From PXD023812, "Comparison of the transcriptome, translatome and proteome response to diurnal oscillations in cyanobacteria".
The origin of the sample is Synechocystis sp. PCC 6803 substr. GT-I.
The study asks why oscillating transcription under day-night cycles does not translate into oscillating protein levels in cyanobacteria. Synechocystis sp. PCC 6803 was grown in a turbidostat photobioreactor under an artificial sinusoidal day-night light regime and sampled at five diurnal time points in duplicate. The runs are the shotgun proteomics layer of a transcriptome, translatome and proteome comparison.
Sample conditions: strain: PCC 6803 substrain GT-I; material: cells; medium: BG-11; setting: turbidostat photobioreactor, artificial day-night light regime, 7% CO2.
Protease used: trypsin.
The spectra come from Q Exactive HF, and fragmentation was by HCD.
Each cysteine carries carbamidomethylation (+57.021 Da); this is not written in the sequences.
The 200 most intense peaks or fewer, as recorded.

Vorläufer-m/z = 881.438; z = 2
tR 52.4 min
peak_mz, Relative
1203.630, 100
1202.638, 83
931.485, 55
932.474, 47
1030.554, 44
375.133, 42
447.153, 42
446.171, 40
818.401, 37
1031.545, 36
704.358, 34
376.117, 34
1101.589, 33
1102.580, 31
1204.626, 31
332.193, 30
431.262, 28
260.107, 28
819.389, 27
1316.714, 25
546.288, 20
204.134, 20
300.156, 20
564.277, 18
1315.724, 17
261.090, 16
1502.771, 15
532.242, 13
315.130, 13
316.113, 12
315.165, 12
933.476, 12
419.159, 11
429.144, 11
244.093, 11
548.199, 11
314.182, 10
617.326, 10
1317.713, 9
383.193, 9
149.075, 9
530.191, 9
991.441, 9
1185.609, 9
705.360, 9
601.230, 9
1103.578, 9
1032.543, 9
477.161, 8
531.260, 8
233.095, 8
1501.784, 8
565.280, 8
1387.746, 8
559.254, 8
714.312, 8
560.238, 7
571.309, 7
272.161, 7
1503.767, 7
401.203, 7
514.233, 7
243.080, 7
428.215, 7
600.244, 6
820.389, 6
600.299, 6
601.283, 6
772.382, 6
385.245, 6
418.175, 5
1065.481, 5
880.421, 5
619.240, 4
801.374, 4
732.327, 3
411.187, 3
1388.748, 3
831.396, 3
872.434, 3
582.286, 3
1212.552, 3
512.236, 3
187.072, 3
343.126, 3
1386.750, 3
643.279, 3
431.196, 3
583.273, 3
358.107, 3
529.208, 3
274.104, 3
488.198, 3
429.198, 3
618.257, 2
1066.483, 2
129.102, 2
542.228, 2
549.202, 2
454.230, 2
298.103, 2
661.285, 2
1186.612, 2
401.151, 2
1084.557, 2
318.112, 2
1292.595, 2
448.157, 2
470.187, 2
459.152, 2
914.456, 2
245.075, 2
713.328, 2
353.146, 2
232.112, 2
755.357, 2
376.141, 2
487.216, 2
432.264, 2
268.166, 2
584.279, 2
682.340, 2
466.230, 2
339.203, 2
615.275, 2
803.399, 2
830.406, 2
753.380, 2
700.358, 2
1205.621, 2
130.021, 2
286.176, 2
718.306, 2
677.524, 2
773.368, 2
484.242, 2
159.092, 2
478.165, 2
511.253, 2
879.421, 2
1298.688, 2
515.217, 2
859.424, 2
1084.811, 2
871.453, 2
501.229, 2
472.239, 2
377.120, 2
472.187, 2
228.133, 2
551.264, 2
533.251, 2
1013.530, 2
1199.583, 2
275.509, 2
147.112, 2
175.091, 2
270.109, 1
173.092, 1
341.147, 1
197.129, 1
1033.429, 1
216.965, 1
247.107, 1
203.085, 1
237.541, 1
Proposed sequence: MQ[Deamidated]DAITAVINSADVQGK (55%)
Fragment annotation: y1 (147.112); y2 (204.134); y3 (332.193); y4 (431.262); y5 (546.288); y6 (617.326); y7 (704.358); y8 (818.401); y9 (931.485); y10 (1030.554); y11 (1101.589); y12 (1202.638); y13 (1315.724); y14 (1386.750); y15 (1501.784); b2 (261.090); b3 (376.117); b4 (447.153); b5 (560.238); b6 (661.285); b7 (732.327); b8 (831.396); y1-H2O (129.102); y3-H2O (314.182); y3-NH3 (315.165); y6-NH3 (600.299); y8-NH3 (801.374); y9-NH3 (914.456); y10-NH3 (1013.530); y11-NH3 (1084.557); y12-NH3 (1185.609); y13-NH3 (1298.688); b2-H2O (243.080); b3-H2O (358.107); b4-H2O (429.144); b5-H2O (542.228); b6-H2O (643.279); b7-H2O (714.312); a2 (233.095); a4 (419.159); a5 (532.242); a8 (803.399); p-H2O 2+ (872.434); internal-TA (173.092); internal-DA (187.072); internal-IN (228.133); internal-Q[Deamidated]D (245.075); internal-AIT-H2O (268.166); internal-TAV (272.161); internal-SAD (274.104); internal-AIT (286.176); internal-DAI (300.156); internal-Q[Deamidated]DA (316.113); internal-ITAV (385.245); internal-DAIT (401.203); internal-Q[Deamidated]DAI (429.198); b3 13C (377.120); y4 13C (432.264); b4 13C (448.157); y7 13C (705.360); y12-NH3 13C (1186.612)